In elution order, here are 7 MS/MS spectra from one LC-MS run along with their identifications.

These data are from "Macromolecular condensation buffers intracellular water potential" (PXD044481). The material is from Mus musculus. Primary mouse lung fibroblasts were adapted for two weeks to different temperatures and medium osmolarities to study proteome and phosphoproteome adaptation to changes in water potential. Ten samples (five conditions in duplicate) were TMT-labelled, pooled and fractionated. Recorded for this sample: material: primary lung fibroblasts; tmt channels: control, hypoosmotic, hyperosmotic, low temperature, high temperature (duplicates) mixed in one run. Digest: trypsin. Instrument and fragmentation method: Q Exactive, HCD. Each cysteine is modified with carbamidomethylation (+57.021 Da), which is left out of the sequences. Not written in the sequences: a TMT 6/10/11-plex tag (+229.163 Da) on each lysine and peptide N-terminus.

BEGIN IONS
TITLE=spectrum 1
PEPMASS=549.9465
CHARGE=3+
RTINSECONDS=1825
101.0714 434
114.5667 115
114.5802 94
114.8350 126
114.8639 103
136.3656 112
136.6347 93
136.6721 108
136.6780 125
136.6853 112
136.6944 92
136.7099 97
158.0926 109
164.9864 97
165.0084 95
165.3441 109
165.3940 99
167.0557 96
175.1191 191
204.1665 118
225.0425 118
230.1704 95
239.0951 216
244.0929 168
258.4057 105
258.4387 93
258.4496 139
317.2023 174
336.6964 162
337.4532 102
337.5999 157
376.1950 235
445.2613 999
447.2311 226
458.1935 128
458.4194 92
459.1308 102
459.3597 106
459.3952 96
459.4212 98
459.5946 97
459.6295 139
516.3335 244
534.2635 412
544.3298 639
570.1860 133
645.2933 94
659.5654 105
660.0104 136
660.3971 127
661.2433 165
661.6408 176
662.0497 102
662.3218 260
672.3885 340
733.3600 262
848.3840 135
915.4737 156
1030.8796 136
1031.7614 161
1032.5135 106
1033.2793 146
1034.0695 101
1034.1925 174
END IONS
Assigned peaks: 175.1191 = y1, 376.1950 = y4, 447.2311 = y5, 534.2635 = y6, 662.3218 = y7, 733.3600 = y8, 848.3840 = y9, 317.2023 = b1, 445.2613 = b2, 544.3298 = b3, 672.3885 = b4, 915.4737 = b6, 158.0926 = y1-NH3, 645.2933 = y7-NH3, 516.3335 = a3, 244.0929 = internal-QD, 101.0714 = imm(Q), 230.1704 = whole tag
Sequence: SQVQQDAQSAGGSR
Posterior probability: 99%

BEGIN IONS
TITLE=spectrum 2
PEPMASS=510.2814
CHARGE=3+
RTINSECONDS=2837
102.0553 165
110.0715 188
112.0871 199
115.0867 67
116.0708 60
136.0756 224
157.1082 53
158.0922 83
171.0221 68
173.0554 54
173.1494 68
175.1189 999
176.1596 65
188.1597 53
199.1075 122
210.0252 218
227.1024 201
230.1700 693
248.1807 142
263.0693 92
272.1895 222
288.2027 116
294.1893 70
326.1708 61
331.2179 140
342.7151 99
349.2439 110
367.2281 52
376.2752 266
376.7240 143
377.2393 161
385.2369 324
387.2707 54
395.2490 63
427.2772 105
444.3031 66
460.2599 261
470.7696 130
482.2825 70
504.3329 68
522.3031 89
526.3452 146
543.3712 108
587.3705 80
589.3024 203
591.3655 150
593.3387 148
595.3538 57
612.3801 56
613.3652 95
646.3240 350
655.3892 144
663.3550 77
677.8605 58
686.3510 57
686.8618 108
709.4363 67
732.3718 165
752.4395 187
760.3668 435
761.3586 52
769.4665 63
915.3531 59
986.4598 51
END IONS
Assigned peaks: 175.1189 = y1, 444.3031 = y3, 543.3712 = y4, 272.1895 = y4++, 769.4665 = y6, 385.2369 = y6++, 470.7696 = y8++, 331.2179 = b1, 460.2599 = b2, 589.3024 = b3, 646.3240 = b4, 760.3668 = b5, 986.4598 = b7, 677.8605 = b10++, 157.1082 = y1-H2O, 158.0922 = y1-NH3, 427.2772 = y3-NH3, 526.3452 = y4-NH3, 655.3892 = y5-NH3, 752.4395 = y6-NH3, 376.7240 = y6-NH3++, 732.3718 = a5, 199.1075 = internal-PE-CO, 227.1024 = internal-PE, 326.1708 = internal-PEV, 595.3538 = internal-PEVLR, 102.0553 = imm(E), 112.0871 = imm(R-NH3), 230.1700 = whole tag
Sequence: TEEGNPEVLRR
Posterior probability: 99%

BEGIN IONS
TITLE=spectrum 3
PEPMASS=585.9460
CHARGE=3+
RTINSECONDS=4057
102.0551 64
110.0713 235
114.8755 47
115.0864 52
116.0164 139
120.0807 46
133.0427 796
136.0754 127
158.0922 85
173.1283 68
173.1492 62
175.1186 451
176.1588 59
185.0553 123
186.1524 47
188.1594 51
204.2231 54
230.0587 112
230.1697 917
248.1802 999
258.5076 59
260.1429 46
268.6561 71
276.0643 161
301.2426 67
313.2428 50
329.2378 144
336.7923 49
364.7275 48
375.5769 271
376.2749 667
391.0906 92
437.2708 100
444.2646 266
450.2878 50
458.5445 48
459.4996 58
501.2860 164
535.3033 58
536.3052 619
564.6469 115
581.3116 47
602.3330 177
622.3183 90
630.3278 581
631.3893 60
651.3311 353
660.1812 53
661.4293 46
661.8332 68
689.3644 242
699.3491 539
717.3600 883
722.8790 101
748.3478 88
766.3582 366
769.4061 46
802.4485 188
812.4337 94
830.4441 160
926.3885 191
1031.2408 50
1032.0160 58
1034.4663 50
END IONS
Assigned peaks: 376.2749 = y1, 536.3052 = y2, 268.6561 = y2++, 651.3311 = y3, 766.3582 = y4, 926.3885 = y5, 329.2378 = b1, 444.2646 = b2, 501.2860 = b3, 630.3278 = b4, 717.3600 = b5, 830.4441 = b6, 260.1429 = y2-NH3++, 748.3478 = y4-H2O, 699.3491 = b5-H2O, 812.4337 = b6-H2O, 301.2426 = a1, 602.3330 = a4, 689.3644 = a5, 802.4485 = a6, 276.0643 = internal-CD, 391.0906 = internal-CDD, 102.0551 = imm(E), 133.0427 = imm(C(cam)), 230.1697 = whole tag
Sequence: VDGESLCDDCK
Posterior probability: 99%

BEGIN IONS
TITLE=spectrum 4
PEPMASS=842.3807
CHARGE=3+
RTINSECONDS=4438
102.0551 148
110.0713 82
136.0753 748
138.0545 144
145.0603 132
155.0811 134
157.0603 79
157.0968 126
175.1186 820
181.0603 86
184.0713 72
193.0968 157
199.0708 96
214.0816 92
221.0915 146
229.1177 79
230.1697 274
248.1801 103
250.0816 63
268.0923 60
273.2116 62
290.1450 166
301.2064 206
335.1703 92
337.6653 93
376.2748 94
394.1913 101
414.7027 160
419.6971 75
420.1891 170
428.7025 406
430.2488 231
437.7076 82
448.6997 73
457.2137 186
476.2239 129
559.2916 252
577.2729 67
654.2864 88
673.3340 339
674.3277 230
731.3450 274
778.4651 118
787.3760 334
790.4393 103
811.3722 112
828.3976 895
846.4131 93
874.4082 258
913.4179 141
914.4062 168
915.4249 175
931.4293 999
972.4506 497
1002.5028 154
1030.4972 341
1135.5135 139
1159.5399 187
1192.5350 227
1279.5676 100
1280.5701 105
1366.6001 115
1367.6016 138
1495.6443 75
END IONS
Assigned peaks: 175.1186 = y1, 290.1450 = y2, 476.2239 = y3, 577.2729 = y4, 674.3277 = y5, 337.6653 = y5++, 731.3450 = y6, 828.3976 = y7, 414.7027 = y7++, 915.4249 = y8, 972.4506 = y9, 1135.5135 = y10, 1192.5350 = y11, 1279.5676 = y12, 1366.6001 = y13, 1495.6443 = y14, 301.2064 = b1, 430.2488 = b2, 559.2916 = b3, 673.3340 = b4, 787.3760 = b5, 874.4082 = b6, 931.4293 = b7, 1030.4972 = b8, 1159.5399 = b9, 811.3722 = y7-NH3, 913.4179 = b7-H2O, 914.4062 = b7-NH3, 273.2116 = a1, 846.4131 = a6, 1002.5028 = a8, 145.0603 = internal-SG, 155.0811 = internal-PG, 157.0968 = internal-GV, 193.0968 = internal-GY-CO, 221.0915 = internal-GY, 229.1177 = internal-VE, 654.2864 = internal-PGPTWD, 102.0551 = imm(E), 136.0753 = imm(Y), 230.1697 = whole tag, 1280.5701 = y12 isotope, 1367.6016 = y13 isotope
Sequence: AEENNSGVESSGYGSPGPTWDR
Posterior probability: 99%

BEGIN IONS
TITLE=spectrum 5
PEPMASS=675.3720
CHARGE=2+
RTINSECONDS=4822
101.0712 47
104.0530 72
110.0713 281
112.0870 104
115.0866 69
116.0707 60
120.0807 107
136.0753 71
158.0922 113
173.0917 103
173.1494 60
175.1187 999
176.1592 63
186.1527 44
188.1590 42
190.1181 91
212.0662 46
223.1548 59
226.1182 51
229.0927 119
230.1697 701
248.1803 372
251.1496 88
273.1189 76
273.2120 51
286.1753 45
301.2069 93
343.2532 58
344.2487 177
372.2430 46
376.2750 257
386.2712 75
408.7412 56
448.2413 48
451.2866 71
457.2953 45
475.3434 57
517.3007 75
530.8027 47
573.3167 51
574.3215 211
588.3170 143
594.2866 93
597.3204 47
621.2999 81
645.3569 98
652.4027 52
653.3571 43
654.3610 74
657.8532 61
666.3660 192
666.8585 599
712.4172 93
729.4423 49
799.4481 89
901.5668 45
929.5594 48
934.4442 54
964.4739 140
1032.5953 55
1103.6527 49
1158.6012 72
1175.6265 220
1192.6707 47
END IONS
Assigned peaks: 175.1187 = y1, 621.2999 = y5, 964.4739 = y8, 386.2712 = b1, 729.4423 = b4, 408.7412 = b5++, 929.5594 = b6, 530.8027 = b7++, 1175.6265 = b8, 588.3170 = b8++, 158.0922 = y1-NH3, 273.1189 = y2-NH3, 712.4172 = b4-NH3, 799.4481 = b5-NH3, 1158.6012 = b8-NH3, 901.5668 = a6, 666.3660 = parent-H2O++, 666.8585 = parent-NH3++, 104.0530 = imm(M), 112.0870 = imm(R-NH3), 230.1697 = whole tag
Sequence: RTIESLMDR
Posterior probability: 99%

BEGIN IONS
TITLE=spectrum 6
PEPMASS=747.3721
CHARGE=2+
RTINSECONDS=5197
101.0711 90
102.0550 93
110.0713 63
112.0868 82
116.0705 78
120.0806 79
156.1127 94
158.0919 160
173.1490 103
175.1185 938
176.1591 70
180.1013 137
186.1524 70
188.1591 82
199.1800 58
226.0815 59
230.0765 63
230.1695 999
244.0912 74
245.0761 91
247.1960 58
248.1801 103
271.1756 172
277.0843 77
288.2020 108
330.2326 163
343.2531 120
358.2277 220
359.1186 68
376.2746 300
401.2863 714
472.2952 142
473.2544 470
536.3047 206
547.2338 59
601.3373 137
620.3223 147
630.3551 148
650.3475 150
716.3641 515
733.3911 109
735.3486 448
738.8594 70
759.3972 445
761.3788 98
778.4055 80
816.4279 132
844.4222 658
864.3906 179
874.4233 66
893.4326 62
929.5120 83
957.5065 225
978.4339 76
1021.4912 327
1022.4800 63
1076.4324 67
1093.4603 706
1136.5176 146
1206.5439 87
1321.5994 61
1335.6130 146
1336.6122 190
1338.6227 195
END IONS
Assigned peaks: 175.1185 = y1, 288.2020 = y2, 401.2863 = y3, 630.3551 = y5, 759.3972 = y6, 874.4233 = y7, 1021.4912 = y8, 1136.5176 = y9, 358.2277 = b1, 473.2544 = b2, 620.3223 = b3, 735.3486 = b4, 864.3906 = b5, 978.4339 = b6, 1093.4603 = b7, 1206.5439 = b8, 158.0919 = y1-NH3, 271.1756 = y2-NH3, 1076.4324 = b7-NH3, 330.2326 = a1, 738.8594 = parent-NH3++, 226.0815 = internal-EN-H2O, 230.0765 = internal-ND, 244.0912 = internal-EN, 245.0761 = internal-DE, 359.1186 = internal-DEN, 101.0711 = imm(Q), 102.0550 = imm(E), 112.0868 = imm(R-NH3), 120.0806 = imm(F), 230.1695 = whole tag
Sequence: QDFDENDILR
Posterior probability: 99%

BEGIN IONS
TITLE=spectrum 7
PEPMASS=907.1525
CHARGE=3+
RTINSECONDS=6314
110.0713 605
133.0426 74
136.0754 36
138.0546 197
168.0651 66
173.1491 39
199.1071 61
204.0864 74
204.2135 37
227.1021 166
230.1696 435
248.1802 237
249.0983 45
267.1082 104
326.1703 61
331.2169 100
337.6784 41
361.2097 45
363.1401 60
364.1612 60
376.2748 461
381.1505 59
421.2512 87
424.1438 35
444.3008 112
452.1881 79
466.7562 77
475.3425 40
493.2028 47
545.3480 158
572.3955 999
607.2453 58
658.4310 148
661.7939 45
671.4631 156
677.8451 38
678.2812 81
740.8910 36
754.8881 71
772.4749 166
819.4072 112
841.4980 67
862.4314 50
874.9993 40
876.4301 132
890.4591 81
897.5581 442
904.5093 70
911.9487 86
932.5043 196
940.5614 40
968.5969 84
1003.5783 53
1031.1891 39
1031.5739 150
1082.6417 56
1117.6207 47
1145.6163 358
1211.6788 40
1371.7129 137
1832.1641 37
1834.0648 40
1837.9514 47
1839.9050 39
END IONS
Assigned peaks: 376.2748 = y1, 475.3425 = y2, 572.3955 = y3, 671.4631 = y4, 897.5581 = y6, 968.5969 = y7, 1082.6417 = y8, 1211.6788 = y9, 331.2169 = b1, 444.3008 = b2, 545.3480 = b3, 658.4310 = b4, 772.4749 = b5, 932.5043 = b6, 1031.5739 = b7, 1145.6163 = b8, 1371.7129 = b10, 754.8881 = b11++, 819.4072 = b12++, 876.4301 = b13++, 911.9487 = b14++, 904.5093 = a6, 1003.5783 = a7, 1117.6207 = a8, 199.1071 = internal-PE-CO, 227.1021 = internal-PE, 249.0983 = internal-EH-H2O, 267.1082 = internal-EH, 326.1703 = internal-PEV, 363.1401 = internal-HEN-H2O, 364.1612 = internal-PEH, 381.1505 = internal-HEN, 452.1881 = internal-HENA, 493.2028 = internal-PEHE, 607.2453 = internal-PEHEN, 678.2812 = internal-PEHENA, 110.0713 = imm(H), 133.0426 = imm(C(cam)), 230.1696 = whole tag
Sequence: TLTLNCVNPEHENAPEVPVK
Posterior probability: 99%